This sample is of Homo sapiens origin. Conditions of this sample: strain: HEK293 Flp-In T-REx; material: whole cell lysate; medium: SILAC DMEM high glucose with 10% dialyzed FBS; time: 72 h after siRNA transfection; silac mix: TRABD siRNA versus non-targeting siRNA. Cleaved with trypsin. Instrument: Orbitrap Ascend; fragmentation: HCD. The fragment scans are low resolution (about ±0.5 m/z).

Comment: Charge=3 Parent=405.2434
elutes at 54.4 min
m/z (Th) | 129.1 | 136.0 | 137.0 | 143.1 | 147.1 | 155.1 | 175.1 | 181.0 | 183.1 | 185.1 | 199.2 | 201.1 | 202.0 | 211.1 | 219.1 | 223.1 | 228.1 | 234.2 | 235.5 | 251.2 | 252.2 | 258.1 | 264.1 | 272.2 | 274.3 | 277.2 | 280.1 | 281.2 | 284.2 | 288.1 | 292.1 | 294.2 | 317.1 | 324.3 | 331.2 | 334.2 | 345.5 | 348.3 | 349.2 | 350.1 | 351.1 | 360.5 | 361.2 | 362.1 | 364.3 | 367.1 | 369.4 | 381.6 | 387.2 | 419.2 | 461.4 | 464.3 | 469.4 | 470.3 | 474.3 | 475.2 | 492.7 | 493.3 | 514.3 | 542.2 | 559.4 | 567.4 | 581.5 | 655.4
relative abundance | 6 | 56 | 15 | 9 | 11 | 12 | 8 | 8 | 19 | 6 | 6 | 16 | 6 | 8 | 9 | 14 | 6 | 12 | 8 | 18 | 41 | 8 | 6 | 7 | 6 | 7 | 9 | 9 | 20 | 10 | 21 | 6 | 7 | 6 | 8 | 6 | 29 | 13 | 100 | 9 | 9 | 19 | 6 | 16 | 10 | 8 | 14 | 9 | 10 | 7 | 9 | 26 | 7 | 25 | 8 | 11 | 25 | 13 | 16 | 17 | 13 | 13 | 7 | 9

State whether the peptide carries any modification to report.
Yes, this peptide has a heavy SILAC label on K10.

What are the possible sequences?
YQIHIPLPPK[+8.0142], 0.99

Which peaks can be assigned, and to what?
* 136.0 = imm Y
* 155.1 = y1
* 175.1 = y3++
* 252.2 = y2
* 264.1 = a2
* 280.1 = y5++
* 292.1 = b2
* 331.2 = y3-H2O
* 349.2 = y3
* 350.1 = y3 M+1
* 387.2 = b3-H2O
* 514.3 = a4
* 542.2 = b4
* 559.4 = y5
* 655.4 = b5 or y6-NH3

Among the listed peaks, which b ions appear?
b2 and b4.

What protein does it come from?
26S proteasome regulatory subunit 7 (PSMC2, P35998), residues 147 to 156.

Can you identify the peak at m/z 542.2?
The ion b4 gives the peak at m/z 542.2; it corresponds to the first 4 residues (YQIH), charge 1+.